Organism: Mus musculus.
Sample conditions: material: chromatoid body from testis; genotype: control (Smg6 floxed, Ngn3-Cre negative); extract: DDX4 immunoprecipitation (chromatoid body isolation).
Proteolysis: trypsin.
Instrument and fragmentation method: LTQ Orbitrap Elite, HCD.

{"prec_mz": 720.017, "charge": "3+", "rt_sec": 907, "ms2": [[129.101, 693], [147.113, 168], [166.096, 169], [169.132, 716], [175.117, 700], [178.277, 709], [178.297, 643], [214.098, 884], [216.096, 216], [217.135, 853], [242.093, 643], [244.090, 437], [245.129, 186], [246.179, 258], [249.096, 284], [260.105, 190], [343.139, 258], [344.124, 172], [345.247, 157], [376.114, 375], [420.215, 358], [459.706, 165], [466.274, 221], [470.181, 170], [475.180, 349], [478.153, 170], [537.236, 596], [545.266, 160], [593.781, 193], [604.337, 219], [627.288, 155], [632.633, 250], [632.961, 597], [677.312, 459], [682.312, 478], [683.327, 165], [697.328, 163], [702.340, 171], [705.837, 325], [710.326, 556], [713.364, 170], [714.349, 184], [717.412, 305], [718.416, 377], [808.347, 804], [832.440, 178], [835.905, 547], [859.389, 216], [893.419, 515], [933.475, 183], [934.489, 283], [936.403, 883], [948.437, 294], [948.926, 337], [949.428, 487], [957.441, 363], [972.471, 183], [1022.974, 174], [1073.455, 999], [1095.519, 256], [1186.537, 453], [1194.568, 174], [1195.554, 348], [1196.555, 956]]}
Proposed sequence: IMQDKDQLIHQMQEGTSR
Chance of being right: 99%
Close rivals: none in contention
Modifications: none; Elemental formula: C88H148N28O31S2; Bonds covered: 13 of 17; Organism: Mus musculus; Observed mass: 2157.029 Da
Peak labels:
* 1073.455 = y9
* 936.403 = y8
* 217.135 = a2
* 808.347 = y7
* 175.117 = y1
* 537.236 = y9^2
* 835.905 = y14^2
* 893.419 = y15^2
* 682.312 = y17^3
* 677.312 = y6
* 1186.537 = y10
* 957.441 = y16^2
* 420.215 = y4
* 705.837 = y12-NH3^2
* 948.437 = y16-H2O^2
* 859.389 = b7
* 593.781 = y10^2
* 245.129 = b2
* 714.349 = y12^2
* 972.471 = b8
* 1022.974 = y17^2
* 459.706 = y8-H2O^2